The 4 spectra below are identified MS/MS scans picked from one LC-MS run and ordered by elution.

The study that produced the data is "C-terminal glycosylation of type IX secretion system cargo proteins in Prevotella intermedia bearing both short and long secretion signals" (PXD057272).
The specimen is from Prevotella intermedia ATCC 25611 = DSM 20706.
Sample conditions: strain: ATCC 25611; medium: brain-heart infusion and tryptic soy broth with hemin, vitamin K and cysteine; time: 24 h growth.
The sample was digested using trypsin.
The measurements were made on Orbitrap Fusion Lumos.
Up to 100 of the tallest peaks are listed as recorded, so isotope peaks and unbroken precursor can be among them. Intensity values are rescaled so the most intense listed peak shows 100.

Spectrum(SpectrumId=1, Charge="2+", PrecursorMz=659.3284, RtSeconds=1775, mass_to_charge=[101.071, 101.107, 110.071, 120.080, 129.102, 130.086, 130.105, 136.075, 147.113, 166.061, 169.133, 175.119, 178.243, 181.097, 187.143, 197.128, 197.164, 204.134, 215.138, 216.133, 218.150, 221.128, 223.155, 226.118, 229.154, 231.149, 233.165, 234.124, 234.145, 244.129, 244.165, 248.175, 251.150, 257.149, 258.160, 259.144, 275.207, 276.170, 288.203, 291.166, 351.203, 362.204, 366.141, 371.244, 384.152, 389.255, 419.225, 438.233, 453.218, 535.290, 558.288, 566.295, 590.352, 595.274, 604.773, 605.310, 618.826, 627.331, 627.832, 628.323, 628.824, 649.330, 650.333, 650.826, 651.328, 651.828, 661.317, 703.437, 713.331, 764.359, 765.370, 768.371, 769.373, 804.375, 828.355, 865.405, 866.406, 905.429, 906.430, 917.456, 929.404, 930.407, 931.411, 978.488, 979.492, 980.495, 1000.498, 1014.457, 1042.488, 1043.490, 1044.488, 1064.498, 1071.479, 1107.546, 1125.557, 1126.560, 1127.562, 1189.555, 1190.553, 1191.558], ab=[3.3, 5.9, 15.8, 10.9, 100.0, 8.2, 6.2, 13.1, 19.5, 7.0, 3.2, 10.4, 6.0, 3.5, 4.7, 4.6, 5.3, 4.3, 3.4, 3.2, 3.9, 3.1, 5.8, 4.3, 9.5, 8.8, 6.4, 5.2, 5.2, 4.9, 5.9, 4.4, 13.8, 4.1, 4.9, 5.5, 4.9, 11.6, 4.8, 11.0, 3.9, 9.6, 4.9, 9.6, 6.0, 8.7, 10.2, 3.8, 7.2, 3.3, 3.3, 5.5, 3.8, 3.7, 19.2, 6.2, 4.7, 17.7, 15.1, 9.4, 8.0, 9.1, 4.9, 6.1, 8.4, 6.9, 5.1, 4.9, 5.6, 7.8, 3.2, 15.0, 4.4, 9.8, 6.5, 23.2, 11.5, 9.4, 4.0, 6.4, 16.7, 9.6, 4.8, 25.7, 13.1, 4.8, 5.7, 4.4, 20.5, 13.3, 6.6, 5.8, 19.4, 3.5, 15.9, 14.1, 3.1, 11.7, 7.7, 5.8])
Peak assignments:
* 147.113 = y(1) +K
* 234.145 = y(2) +S
* 291.166 = y(3) +G
* 362.204 = y(4) +A
* 419.225 = y(5) +G
* 566.295 = y(6) +F
* 713.331 = y(7) +M[Oxidation]
* 828.355 = y(8) +D
* 929.404 = y(9) +T
* 1042.488 = y(10) +I
* 1189.555 = y(11) +F
* 276.170 = b(2) +KF
* 389.255 = b(3) +I
* 129.102 = y(1)-H2O
* 130.086 = y(1)-NH3
* 216.133 = y(2)-H2O
* 649.330 = y(7)-CH4SO
* 764.359 = y(8)-CH4SO
* 865.405 = y(9)-CH4SO
* 978.488 = y(10)-CH4SO
* 1125.557 = y(11)-CH4SO
* 258.160 = b(2)-H2O
* 259.144 = b(2)-NH3
* 371.244 = b(3)-H2O
* 1107.546 = b(11)-CH4SO
* 101.107 = a(1)
* 248.175 = a(2)
* 627.331 = precursor-CH4SO²⁺
* 120.080 = imm F
* 130.105 = y(1)-H2O iso1
* 627.832 = precursor-CH4SO²⁺ iso1
* 650.333 = y(7)-CH4SO iso1
* 765.370 = y(8)-CH4SO iso1
* 866.406 = y(9)-CH4SO iso1
* 930.407 = y(9) iso1
* 931.411 = y(9) iso2
* 979.492 = y(10)-CH4SO iso1
* 980.495 = y(10)-CH4SO iso2
* 1043.490 = y(10) iso1
* 1044.488 = y(10) iso2
* 1126.560 = y(11)-CH4SO iso1
* 1127.562 = y(11)-CH4SO iso2
* 1190.553 = y(11) iso1
* 1191.558 = y(11) iso2
Suggested sequence: KFITDM[Oxidation]FGAGSK (confident, 99%)
Theoretical neutral mass: 1316.6435 Da
Error: -0.9 ppm
Matched intensity: 58%

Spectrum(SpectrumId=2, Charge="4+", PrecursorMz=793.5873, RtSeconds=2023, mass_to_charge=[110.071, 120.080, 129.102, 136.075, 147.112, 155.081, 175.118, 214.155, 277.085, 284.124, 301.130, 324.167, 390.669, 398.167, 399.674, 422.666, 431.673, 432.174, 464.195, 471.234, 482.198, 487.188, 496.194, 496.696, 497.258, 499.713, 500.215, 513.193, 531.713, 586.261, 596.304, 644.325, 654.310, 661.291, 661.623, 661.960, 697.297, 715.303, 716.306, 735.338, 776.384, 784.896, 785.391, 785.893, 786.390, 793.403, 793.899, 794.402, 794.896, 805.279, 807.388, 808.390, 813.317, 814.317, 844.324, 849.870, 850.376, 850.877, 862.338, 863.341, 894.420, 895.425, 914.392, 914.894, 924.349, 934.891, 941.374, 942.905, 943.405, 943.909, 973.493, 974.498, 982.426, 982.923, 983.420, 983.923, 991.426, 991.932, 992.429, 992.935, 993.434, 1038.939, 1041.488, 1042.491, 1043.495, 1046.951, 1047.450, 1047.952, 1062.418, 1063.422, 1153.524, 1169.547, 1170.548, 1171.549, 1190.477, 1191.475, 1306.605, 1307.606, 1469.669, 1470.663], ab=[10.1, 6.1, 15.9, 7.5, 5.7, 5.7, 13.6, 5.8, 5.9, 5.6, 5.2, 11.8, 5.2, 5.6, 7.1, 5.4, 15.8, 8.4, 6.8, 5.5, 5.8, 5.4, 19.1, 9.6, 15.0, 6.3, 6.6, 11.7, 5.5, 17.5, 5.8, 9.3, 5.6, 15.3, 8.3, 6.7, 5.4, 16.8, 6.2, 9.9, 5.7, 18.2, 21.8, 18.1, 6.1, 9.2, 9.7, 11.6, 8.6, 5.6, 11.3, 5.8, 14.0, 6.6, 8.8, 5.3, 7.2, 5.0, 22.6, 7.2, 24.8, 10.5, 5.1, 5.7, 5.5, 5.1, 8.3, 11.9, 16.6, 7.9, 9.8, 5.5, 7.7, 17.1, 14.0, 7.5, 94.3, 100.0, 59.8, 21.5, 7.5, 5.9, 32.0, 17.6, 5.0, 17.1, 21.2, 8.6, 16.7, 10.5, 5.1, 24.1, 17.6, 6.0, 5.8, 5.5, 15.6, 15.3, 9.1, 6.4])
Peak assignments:
* 175.118 = y(1) +R
* 497.258 = y(4) +GQH
* 644.325 = y(5) +F
* 807.388 = y(6) +Y
* 894.420 = y(7) +S
* 1041.488 = y(8) +F
* 1169.547 = y(9) +Q
* 1306.605 = y(10) +H
* 1469.669 = y(11) +Y
* 735.338 = y(11)²⁺
* 849.870 = y(13)²⁺ +ND
* 914.392 = y(14)²⁺ +E
* 942.905 = y(15)²⁺ +G
* 991.426 = y(16)²⁺ +P
* 661.291 = y(16)³⁺
* 324.167 = b(3) +SVH
* 471.234 = b(4) +F
* 586.261 = b(5) +D
* 715.303 = b(6) +E
* 862.338 = b(7) +M[Oxidation]
* 431.673 = b(7)²⁺
* 496.194 = b(8)²⁺ +E
* 1062.418 = b(9) +A
* 531.713 = b(9)²⁺
* 1190.477 = b(10) +Q
* 982.426 = y(16)-H2O²⁺
* 982.923 = y(16)-NH3²⁺
* 1046.951 = y(17)-NH3²⁺
* 697.297 = b(6)-H2O
* 844.324 = b(7)-H2O
* 422.666 = b(7)-H2O²⁺
* 487.188 = b(8)-H2O²⁺
* 155.081 = internal PG
* 277.085 = internal EM[Oxidation]
* 284.124 = internal PGE
* 301.130 = internal YH
* 398.167 = internal FSY
* 513.193 = internal PGEND
* 110.071 = imm H
* 120.080 = imm F
* 136.075 = imm Y
* 432.174 = b(7)²⁺ iso1
* 496.696 = b(8)²⁺ iso1
* 661.623 = y(16)³⁺ iso1
* 661.960 = y(16)³⁺ iso2
* 716.306 = b(6) iso1
* 808.390 = y(6) iso1
* 850.376 = y(13)²⁺ iso1
* 850.877 = y(13)²⁺ iso2
* 863.341 = b(7) iso1
* 895.425 = y(7) iso1
* 914.894 = y(14)²⁺ iso1
* 943.405 = y(15)²⁺ iso1
* 943.909 = y(15)²⁺ iso2
* 983.420 = y(16)-NH3²⁺ iso1
* 983.923 = y(16)-NH3²⁺ iso2
* 991.932 = y(16)²⁺ iso1
* 992.429 = y(16)²⁺ iso2
* 992.935 = y(16)²⁺ iso3
* 1042.491 = y(8) iso1
* 1043.495 = y(8) iso2
* 1047.450 = y(17)-NH3²⁺ iso1
* 1047.952 = y(17)-NH3²⁺ iso2
* 1063.422 = b(9) iso1
* 1170.548 = y(9) iso1
* 1171.549 = y(9) iso2
* 1191.475 = b(10) iso1
* 1307.606 = y(10) iso1
* 1470.663 = y(11) iso1
Suggested sequence: SVHFDEM[Oxidation]EAQPGENDYHQFSYFGQHR (confident, 99%)
Theoretical neutral mass: 3170.3213 Da
Error: -0.4 ppm
Matched intensity: 79%

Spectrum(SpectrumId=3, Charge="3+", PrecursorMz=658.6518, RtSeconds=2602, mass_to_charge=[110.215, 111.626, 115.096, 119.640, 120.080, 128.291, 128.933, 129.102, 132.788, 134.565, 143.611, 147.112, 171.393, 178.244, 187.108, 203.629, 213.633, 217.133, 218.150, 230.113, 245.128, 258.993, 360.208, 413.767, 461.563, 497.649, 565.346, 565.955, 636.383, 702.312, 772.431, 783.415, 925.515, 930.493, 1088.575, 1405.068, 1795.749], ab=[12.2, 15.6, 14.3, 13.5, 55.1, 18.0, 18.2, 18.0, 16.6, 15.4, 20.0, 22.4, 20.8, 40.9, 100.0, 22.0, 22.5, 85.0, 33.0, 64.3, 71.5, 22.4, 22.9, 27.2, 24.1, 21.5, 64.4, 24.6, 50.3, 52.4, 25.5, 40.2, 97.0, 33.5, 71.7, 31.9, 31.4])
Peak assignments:
* 147.112 = y(1) +K
* 218.150 = y(2) +A
* 565.346 = y(5) +PHI
* 636.383 = y(6) +A
* 783.415 = y(7) +M[Oxidation]
* 930.493 = y(8) +F
* 129.102 = y(1)-H2O
* 187.108 = a(2)
* 702.312 = internal PFVEND
* 120.080 = imm F
Suggested sequence: DVPFVENDQFM[Oxidation]APHIAK (fairly confident, 90%)
Theoretical neutral mass: 1972.9353 Da
Error: -0.9 ppm
Matched intensity: 35%

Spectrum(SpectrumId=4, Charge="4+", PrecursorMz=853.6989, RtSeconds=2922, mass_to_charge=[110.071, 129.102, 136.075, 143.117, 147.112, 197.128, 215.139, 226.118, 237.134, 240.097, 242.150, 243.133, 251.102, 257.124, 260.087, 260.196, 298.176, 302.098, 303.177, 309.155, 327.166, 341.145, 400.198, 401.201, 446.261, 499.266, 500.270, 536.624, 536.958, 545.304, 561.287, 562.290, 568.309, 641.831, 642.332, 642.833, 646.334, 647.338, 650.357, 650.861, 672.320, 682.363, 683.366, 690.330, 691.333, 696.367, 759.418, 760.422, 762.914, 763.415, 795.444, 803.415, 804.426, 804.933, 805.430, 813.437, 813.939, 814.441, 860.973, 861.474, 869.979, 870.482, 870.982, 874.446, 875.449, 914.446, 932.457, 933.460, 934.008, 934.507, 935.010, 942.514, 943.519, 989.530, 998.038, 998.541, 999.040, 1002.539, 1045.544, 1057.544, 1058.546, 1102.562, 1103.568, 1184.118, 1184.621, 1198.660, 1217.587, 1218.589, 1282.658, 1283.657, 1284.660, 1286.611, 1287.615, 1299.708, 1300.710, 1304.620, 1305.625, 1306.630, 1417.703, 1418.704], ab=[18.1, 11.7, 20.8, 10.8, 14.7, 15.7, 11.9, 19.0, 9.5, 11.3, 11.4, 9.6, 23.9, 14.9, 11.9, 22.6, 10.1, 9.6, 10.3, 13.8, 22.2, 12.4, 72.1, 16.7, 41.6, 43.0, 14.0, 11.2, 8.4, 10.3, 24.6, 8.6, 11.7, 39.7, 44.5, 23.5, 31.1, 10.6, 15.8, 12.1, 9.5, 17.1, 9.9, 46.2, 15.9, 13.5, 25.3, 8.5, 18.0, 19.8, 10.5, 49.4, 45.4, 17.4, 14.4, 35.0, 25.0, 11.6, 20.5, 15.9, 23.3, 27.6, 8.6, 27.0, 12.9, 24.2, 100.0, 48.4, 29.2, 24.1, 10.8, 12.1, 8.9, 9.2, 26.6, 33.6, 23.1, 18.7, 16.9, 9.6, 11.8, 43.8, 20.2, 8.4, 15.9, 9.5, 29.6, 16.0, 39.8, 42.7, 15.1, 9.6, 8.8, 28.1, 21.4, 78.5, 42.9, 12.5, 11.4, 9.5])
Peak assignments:
* 147.112 = y(1) +K
* 260.196 = y(2) +I
* 446.261 = y(4) +GE
* 561.287 = y(5) +D
* 690.330 = y(6) +E
* 803.415 = y(7) +L
* 932.457 = y(8) +E
* 1045.544 = y(9) +I
* 1102.562 = y(10) +G
* 1217.587 = y(11) +D
* 1304.620 = y(12) +S
* 1417.703 = y(13) +I
* 400.198 = b(3) +VYH
* 499.266 = b(4) +V
* 646.334 = b(5) +F
* 759.418 = b(6) +L
* 874.446 = b(7) +D
* 1002.539 = b(8) +K
* 1198.660 = b(10) +PV
* 1299.708 = b(11) +T
* 650.357 = b(11)²⁺
* 762.914 = b(13)²⁺ +PQ
* 813.437 = b(14)²⁺ +T
* 869.979 = b(15)²⁺ +L
* 934.008 = b(16)²⁺ +Q
* 998.038 = b(17)²⁺ +Q
* 1184.118 = b(21)²⁺
* 129.102 = y(1)-H2O
* 672.320 = y(6)-H2O
* 914.446 = y(8)-H2O
* 1286.611 = y(12)-H2O
* 860.973 = b(15)-H2O²⁺
* 989.530 = b(17)-NH3²⁺
* 197.128 = internal PV
* 215.139 = internal TL
* 226.118 = internal PQ
* 237.134 = internal HV
* 242.150 = internal LQ
* 243.133 = internal IE
* 257.124 = internal QQ
* 260.087 = internal SDG
* 298.176 = internal PVT
* 302.098 = internal EDG
* 309.155 = internal TPQ-H2O
* 327.166 = internal TPQ
* 568.309 = internal PQTLQ
* 696.367 = internal PQTLQQ
* 110.071 = imm H
* 136.075 = imm Y
* 401.201 = b(3) iso1
* 500.270 = b(4) iso1
* 562.290 = y(5) iso1
* 647.338 = b(5) iso1
* 650.861 = b(11)²⁺ iso1
* 691.333 = y(6) iso1
* 760.422 = b(6) iso1
* 763.415 = b(13)²⁺ iso1
* 804.426 = y(7) iso1
* 805.430 = y(7) iso2
* 813.939 = b(14)²⁺ iso1
* 814.441 = b(14)²⁺ iso2
* 861.474 = b(15)-H2O²⁺ iso1
* 870.482 = b(15)²⁺ iso1
* 870.982 = b(15)²⁺ iso2
* 875.449 = b(7) iso1
* 933.460 = y(8) iso1
* 934.507 = b(16)²⁺ iso1
* 935.010 = b(16)²⁺ iso2
* 998.541 = b(17)²⁺ iso1
* 999.040 = b(17)²⁺ iso2
* 1103.568 = y(10) iso1
* 1184.621 = b(21)²⁺ iso1
* 1218.589 = y(11) iso1
* 1287.615 = y(12)-H2O iso1
* 1300.710 = b(11) iso1
* 1305.625 = y(12) iso1
* 1306.630 = y(12) iso2
* 1418.704 = y(13) iso1
Suggested sequence: VYHVFLDKPVTPQTLQQISDGIELEDGEIK (confident, 99%)
Theoretical neutral mass: 3410.7610 Da
Error: +1.6 ppm
Matched intensity: 81%